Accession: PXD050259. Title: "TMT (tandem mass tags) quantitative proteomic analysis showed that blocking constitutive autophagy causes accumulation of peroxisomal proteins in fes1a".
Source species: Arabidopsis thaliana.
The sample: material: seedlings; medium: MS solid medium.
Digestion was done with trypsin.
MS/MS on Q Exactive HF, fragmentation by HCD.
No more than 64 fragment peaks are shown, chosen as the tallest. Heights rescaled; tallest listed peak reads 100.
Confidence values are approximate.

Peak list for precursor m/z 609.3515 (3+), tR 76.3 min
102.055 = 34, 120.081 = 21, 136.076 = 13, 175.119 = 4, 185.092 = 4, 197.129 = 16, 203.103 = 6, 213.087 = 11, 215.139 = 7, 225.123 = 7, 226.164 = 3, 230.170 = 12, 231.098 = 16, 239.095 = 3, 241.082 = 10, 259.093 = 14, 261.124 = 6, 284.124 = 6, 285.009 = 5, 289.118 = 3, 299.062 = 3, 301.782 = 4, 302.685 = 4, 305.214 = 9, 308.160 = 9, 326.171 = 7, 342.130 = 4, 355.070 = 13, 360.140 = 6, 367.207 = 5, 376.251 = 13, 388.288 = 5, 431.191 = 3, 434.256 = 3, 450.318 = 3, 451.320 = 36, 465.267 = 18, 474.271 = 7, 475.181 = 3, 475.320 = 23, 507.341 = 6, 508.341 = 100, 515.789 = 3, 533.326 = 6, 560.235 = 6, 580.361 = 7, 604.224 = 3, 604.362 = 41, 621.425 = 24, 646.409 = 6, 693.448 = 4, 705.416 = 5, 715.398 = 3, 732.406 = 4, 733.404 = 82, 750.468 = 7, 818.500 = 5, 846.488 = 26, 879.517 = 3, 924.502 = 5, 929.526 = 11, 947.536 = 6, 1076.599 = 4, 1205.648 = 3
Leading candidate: [+304.2071]-AVEELTEELGK[+304.2071] [confident, 99%]
Mods: a TMTpro tag on the N-terminus and a TMTpro tag on K11 | Chemical formula: C68[13C]14H138N14[15N]4O27 | Calculated mass: 1825.0330 Da | Precursor error: -0.2 ppm | Matched intensity: 69% | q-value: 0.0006 | Measured neutral mass: 1825.033 Da | Residues whose order the peaks leave open: none
Annotated peaks: 451.320 [y1] | 226.164 [y1^2] | 508.341 [y2] | 621.425 [y3] | 750.468 [y4] | 879.517 [y5] | 376.251 [b1] | 475.320 [b2] | 604.362 [b3] | 733.404 [b4] | 846.488 [b5] | 947.536 [b6] | 1205.648 [y8-17] | 715.398 [b4-18] | 929.526 [b6-18] | 197.129 [int. LT-18] | 203.103 [int. TE-28] | 213.087 [int. TE-18] | 215.139 [int. LT] | 231.098 [int. TE] | 241.082 [int. EE-18] | 259.093 [int. EE] | 342.130 [int. TEE-18] | 360.140 [int. TEE] | 102.055 [imm E] | 305.214 [tag ion]